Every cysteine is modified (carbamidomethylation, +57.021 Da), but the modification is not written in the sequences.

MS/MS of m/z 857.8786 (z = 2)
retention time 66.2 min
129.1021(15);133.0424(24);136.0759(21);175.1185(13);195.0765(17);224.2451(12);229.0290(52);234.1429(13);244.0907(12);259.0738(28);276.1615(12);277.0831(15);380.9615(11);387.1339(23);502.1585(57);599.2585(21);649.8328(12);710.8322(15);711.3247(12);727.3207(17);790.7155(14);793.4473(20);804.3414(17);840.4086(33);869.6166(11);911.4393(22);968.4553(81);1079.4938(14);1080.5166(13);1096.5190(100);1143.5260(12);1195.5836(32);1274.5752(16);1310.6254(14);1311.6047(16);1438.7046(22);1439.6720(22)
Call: EM[Oxidation]QDVQGALQCYTR, almost certain
Modifications: oxidation on M2; Elemental formula: C69H111N21O26S2; Bond coverage: 11 of 13; Protein match: UDP-N-acetylglucosamine--peptide N-acetylglucosaminyltransferase 110 kDa subunit (OGT, O15294); Species: Homo sapiens; Measured neutral mass: 1713.743 Da
Matched peaks: {"133.04": "imm C(cam)", "136.08": "imm Y", "175.12": "y1", "244.09": "QD internal", "259.07": "b2-H2O", "276.16": "y2", "277.08": "b2", "387.13": "b3-H2O", "502.16": "b4-H2O", "599.26": "y4", "710.83": "y12-H2O 2+", "711.32": "y12-NH3 2+", "727.32": "y5", "840.41": "y6", "911.44": "y7", "968.46": "y8", "1079.49": "y9-NH3", "1096.52": "y9", "1195.58": "y10", "1310.63": "y11"}

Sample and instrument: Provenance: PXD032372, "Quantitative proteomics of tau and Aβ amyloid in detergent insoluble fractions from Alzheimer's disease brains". Material from Homo sapiens was analysed. Peptides were generated by digestion with trypsin. MS2 spectra: HCD, acquired on Orbitrap Eclipse.